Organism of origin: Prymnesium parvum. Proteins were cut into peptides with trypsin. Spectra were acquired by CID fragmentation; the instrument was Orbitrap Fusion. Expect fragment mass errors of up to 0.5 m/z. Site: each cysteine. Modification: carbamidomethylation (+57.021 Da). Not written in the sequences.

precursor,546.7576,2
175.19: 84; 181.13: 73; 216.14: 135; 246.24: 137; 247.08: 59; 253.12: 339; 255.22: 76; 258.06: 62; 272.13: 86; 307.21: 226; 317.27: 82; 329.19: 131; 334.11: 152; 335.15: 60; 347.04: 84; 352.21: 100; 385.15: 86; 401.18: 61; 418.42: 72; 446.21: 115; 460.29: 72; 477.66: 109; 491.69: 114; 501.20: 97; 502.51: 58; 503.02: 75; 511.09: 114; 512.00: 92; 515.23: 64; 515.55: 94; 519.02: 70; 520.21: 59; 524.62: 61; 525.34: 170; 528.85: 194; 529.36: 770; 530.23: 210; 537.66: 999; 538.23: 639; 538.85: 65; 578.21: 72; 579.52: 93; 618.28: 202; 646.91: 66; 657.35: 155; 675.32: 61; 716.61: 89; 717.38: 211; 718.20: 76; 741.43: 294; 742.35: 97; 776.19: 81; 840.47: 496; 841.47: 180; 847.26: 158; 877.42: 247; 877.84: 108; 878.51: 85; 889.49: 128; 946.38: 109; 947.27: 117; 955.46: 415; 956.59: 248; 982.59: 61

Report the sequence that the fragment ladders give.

The precursor sits at m/z 546.7576 with charge 2+, so the neutral mass is 1091.501 Da.

y ions, from the C-terminus, starting at water plus a proton (19.018):
y? 317.27: +298.25 = an unresolved gap
y? 418.42: +101.15 = T
y? 578.21: +159.79 = C(+57.02)
y? 741.43: +163.22 = Y
y? 840.47: +99.04 = V
y? 955.46: +114.99 = D
From: last y ion; to: whole peptide (MH+); difference: 137.05 = H

b ladder from the N-terminus, baseline proton = 1.007:
b2 253.12: +252.11 = possibly D + H (order not shown)
b3 352.21: +99.09 = V
b4 515.23: +163.02 = Y
b5 675.32: +160.09 = C(+57.02)
b6 776.19: +100.87 = T
b7 889.49: +113.30 = L/I
b8 946.38: +56.89 = G
From the last b ion to the whole peptide (MH+, less water): 128.12 = K/Q

matched_peptide = HDVYCTLGK; calculated_mass = 1091.507 Da. Caveat: nothing in these steps tells L from I or K from Q.

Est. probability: 99%
Fragment annotation:
* 253.12 = b2
* 317.27 = y3
* 334.11 = b3-H2O
* 352.21 = b3
* 418.42 = y4
* 515.23 = b4
* 537.66 = parent-H2O²⁺
* 578.21 = y5
* 657.35 = b5-H2O
* 675.32 = b5
* 741.43 = y6
* 742.35 = y6+i
* 776.19 = b6
* 840.47 = y7
* 841.47 = y7+i
* 889.49 = b7
* 946.38 = b8
* 955.46 = y8
* 956.59 = y8+i